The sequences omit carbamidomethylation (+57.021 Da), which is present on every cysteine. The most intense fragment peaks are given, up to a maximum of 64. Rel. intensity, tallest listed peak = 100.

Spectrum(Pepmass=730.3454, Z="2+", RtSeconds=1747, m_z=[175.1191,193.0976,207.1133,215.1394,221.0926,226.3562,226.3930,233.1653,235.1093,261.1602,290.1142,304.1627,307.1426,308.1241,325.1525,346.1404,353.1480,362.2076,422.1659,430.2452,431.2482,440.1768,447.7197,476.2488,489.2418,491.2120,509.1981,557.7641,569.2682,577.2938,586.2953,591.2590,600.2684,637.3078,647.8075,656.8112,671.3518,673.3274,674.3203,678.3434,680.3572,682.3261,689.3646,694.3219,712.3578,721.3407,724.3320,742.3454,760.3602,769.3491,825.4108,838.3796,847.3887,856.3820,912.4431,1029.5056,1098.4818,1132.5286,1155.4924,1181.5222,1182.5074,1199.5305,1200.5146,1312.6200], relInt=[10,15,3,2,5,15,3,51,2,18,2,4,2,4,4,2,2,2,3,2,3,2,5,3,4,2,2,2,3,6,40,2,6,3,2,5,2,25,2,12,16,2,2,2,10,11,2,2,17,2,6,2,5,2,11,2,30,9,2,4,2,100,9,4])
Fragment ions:
175.1191	y1
304.1627	y2
489.2418	y4
586.2953	y5
673.3274	y6
760.3602	y7
847.3887	y8
1098.4818	y11
1199.5305	y12
600.2684	y12++
1312.6200	y13
656.8112	y13++
261.1602	b2
362.2076	b3
569.2682	y5-NH3
742.3454	y7-H2O
1181.5222	y12-H2O
1182.5074	y12-NH3
591.2590	y12-H2O++
647.8075	y13-H2O++
682.3261	b7-H2O
769.3491	b8-H2O
856.3820	b9-H2O
233.1653	a2
721.3407	parent-H2O++
215.1394	internal-LT
353.1480	internal-TN[Ammonia-loss]GP
Shortlist: {"FLTN[Ammonia-loss]GPSSSPGQER": "55%"}
Measured neutral mass: 1458.676 Da

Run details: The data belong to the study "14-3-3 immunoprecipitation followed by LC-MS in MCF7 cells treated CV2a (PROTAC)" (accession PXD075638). Organism of origin: Homo sapiens. The study tests whether a molecular glue-based PROTAC (CV2a), linking a 14-3-3/ERα stabilizer to a VHL ligand, stabilizes the 14-3-3/ERα complex in cells. MCF7 cells were treated with vehicle (DMSO) or 10 µM CV2a for 6 or 24 h, and endogenous 14-3-3 was immunoprecipitated and its interactors were profiled by label-free LC-MS/MS. Experimental condition: strain: MCF7; material: cells; extract: pan-14-3-3 immunoprecipitation. The sample was digested using trypsin. Spectra from Orbitrap Exploris 480, fragmentation method HCD.